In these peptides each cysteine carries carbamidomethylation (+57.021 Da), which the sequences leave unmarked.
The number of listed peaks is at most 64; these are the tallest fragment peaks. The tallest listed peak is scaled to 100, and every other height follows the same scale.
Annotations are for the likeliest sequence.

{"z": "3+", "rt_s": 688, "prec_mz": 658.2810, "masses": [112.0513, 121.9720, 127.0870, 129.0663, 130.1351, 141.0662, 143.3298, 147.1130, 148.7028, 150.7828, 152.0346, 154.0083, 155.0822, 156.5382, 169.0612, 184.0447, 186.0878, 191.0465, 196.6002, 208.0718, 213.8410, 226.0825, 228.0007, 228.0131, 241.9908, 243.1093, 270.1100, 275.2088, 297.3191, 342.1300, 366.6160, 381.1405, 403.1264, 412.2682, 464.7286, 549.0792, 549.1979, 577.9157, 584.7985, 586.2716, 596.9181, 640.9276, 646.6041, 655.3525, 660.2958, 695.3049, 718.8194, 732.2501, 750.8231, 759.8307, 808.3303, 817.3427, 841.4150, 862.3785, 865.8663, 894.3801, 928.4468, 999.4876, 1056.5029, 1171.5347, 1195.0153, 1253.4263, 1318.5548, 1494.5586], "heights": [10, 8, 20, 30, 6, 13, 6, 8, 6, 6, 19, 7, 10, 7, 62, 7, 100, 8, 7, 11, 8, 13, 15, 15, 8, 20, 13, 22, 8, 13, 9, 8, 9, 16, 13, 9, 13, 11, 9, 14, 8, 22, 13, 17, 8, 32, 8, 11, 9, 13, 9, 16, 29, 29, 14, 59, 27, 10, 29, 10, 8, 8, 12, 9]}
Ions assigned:
- 147.1130: y1 +K
- 275.2088: y2 +K
- 412.2682: y3 +H
- 655.3525: y5 +NE
- 841.4150: y7 +GE
- 928.4468: y8 +S
- 464.7286: y8²⁺
- 999.4876: y9 +A
- 1056.5029: y10 +G
- 1171.5347: y11 +D
- 586.2716: y11²⁺
- 695.3049: y13²⁺ +AM(+15.99)
- 759.8307: y14²⁺ +E
- 817.3427: y15²⁺ +D
- 865.8663: y16²⁺ +P
- 894.3801: y17²⁺ +G
- 186.0878: b2 +GQ
- 243.1093: b3 +G
- 750.8231: y14-H2O²⁺
- 808.3303: y15-H2O²⁺
- 862.3785: y17-CH4SO²⁺
- 169.0612: b2-NH3
- 226.0825: b3-NH3
- 127.0870: GP-CO internal
- 129.0663: GA internal
- 155.0822: GP internal
- 270.1100: GPD internal
- 342.1300: PDE internal
Likeliest peptide: GQGPDEAM(+15.99)DGASGENEHKK
How sure: confident
Mods: oxidation on M8; Monoisotopic mass: 1971.8228 Da; Error: -0.8 ppm; Measured neutral mass: 1971.821 Da; Order not fixed by the main ion series: G1-Q2, A7-M8, G13-E14, N15-E16

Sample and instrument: Sample species: Sus scrofa domesticus. Conditions of this sample: material: cerebellar synaptosome AMPA receptor complexes; treatment: GluA4 nanobody (Nb74) pull-down. Digestion enzyme: trypsin. Data were collected with HCD fragmentation on Q Exactive Plus.